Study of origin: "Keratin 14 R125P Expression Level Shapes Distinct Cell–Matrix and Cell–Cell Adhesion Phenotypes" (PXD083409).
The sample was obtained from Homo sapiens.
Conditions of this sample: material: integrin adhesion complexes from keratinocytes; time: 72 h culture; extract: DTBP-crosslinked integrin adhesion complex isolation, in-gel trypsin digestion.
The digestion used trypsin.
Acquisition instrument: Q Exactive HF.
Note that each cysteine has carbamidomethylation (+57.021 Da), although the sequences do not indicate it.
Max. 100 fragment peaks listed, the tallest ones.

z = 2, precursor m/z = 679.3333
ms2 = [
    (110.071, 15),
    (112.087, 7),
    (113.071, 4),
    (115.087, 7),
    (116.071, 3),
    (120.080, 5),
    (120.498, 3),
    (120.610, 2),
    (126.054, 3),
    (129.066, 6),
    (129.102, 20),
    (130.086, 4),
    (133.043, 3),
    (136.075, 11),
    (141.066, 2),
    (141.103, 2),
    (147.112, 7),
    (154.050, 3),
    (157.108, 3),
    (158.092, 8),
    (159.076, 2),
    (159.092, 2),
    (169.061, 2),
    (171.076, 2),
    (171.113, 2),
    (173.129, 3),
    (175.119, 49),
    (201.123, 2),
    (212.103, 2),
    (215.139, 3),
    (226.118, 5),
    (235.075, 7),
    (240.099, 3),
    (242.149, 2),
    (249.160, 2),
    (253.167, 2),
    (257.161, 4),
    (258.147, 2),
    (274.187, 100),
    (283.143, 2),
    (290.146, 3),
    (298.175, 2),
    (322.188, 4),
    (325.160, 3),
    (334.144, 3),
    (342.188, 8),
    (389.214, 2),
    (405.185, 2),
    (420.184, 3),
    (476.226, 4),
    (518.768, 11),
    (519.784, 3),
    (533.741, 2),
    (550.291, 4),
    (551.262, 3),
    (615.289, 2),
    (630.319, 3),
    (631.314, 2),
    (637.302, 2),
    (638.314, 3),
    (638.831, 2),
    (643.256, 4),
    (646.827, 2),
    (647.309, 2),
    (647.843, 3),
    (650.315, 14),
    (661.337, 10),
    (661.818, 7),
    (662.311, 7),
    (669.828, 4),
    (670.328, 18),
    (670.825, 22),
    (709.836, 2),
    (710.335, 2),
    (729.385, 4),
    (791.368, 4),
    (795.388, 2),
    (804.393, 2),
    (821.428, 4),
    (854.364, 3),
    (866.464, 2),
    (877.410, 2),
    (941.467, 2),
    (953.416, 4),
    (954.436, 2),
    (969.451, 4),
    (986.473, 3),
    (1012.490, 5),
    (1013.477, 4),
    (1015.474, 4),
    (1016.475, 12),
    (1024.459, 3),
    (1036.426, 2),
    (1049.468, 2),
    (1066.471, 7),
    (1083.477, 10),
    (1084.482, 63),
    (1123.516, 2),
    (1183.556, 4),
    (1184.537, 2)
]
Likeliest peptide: QGRPQSWQ[Deamidated]DVR (prob. 95%)
PTMs: deamidation on Q8 | Elemental formula: C57H88N20O19 | Intensity explained: 52% | Bonds covered: 5 of 10 | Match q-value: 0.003 | Protein match: Laminin subunit beta-3 (LAMB3, Q13751) | Residues the ladder does not order: Q1-R3, P4-Q5, S6-Q8
Peak annotations: 274.187 is y2; 1084.482 is b9; 175.119 is y1; 670.825 is prec-NH3^2; 670.328 is prec-H2O^2; 1016.475 is y8; 158.092 is a2; 342.188 is b3; 1066.471 is b9-H2O; 112.087 is imm(R-NH3); 226.118 is internal PQ; 969.451 is b8; 257.161 is y2-NH3; 791.368 is y6; 1183.556 is b10; 476.226 is b8-H2O^2; 157.108 is y1-H2O; 325.160 is b3-NH3; 533.741 is b9-H2O^2; 389.214 is y3; 637.302 is b6-NH3; 169.061 is b2-NH3; 159.092 is imm(W)